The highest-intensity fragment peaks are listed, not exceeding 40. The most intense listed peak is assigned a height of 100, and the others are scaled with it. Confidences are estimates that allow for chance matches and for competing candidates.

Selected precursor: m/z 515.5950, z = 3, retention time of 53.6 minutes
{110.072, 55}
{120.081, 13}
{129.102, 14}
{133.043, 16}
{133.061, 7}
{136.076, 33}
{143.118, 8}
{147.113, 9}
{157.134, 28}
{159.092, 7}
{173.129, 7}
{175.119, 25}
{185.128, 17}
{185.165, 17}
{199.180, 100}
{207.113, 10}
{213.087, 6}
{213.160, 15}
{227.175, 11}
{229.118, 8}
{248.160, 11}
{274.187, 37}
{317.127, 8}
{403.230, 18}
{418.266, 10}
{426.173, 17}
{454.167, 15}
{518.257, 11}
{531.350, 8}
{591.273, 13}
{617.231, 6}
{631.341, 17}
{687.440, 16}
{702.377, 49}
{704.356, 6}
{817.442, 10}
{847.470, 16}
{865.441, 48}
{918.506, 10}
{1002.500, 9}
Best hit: LIDSNHYALDEVR (prob. 0.99)
Mass error: +0.1 ppm
Cleavages seen: 9 of 12
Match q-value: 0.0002
Measured neutral mass: 1543.763 Da
Residues the ladder does not order: D3-N5
Fragment ions: 110.072 = imm(H), 136.076 = imm(Y), 175.119 = y(1), 199.180 = a(2), 227.175 = b(2), 229.118 = int. ID, 274.187 = y(2), 403.230 = y(3), 454.167 = int. DSNH, 518.257 = y(4), 631.341 = y(5), 702.377 = y(6), 865.441 = y(7), 1002.500 = y(8)
Probable second peptide in the scan: LAC(cam)GVIGITK (2+, m/z 516.30): 147.113 = y(1), 185.128 = b(2), 248.160 = y(2), 418.266 = y(4), 531.350 = y(5), 687.440 = y(7), 847.470 = y(8), 918.506 = y(9)

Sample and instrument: Digestion protease: trypsin. Measured on Q Exactive.